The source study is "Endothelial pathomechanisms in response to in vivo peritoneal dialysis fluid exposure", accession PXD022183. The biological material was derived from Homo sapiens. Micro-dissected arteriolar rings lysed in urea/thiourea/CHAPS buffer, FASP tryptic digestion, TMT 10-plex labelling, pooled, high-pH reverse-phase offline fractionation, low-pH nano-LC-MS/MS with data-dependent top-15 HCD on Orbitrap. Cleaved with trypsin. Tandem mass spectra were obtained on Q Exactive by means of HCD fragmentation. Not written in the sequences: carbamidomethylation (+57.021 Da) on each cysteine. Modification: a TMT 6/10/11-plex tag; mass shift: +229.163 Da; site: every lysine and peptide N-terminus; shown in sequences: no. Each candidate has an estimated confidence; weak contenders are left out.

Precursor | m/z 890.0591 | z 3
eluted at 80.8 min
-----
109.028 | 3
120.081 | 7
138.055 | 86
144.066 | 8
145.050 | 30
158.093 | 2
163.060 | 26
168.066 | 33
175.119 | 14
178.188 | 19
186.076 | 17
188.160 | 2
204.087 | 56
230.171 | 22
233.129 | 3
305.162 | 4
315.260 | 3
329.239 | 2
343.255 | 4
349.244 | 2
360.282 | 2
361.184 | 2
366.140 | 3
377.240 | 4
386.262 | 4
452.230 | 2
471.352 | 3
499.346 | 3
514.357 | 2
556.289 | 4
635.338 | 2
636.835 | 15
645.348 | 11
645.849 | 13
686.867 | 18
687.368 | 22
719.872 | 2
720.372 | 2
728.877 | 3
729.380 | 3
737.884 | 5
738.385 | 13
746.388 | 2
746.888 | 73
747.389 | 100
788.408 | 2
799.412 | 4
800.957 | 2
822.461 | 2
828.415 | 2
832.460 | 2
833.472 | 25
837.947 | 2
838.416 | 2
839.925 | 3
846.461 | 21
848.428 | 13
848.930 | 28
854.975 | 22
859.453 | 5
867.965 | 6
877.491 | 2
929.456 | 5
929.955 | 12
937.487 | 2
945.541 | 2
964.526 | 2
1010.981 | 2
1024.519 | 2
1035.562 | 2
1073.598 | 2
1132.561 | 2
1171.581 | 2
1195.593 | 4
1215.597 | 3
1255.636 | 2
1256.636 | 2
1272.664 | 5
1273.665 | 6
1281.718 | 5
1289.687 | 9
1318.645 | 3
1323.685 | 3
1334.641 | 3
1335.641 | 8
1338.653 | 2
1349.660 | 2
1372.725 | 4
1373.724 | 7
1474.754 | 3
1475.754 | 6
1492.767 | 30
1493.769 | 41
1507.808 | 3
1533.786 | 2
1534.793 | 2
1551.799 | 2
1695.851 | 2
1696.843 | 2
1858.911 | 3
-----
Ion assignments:
mz,ion
747.389,Y1(2+) isotope
138.055,HexNAc fragment oxonium
746.888,Y1(2+)
204.087,HexNAc oxonium
1493.769,Y1 isotope
168.066,HexNAc-2H2O oxonium
1492.767,Y1
230.171,cleaved tag
186.076,HexNAc-H2O oxonium
175.119,y1
645.849,Y0(2+) isotope
848.428,Y2(2+)
645.348,Y0(2+)
1289.687,Y0
144.066,HexNAc fragment oxonium
120.081,imm(F)
929.456,Y3(2+)
377.240,b1
556.289,y4
799.412,y7
305.162,y2-17
366.140,HexHexNAc oxonium
1696.843,Y2 isotope
349.244,a1
158.093,y1-17
635.338,b4
1695.851,Y2
452.230,y3-17
Possible sequences:
  FN[Glycan:HexNAc2Hex6]GSVSFFR (90%)
Theoretical neutral mass: 2667.1524 Da
Mass error: +1.1 ppm
Intensity explained: 57%
Measured neutral mass: 2667.155 Da
Stretches of unproven order: G3-S4, S6-F8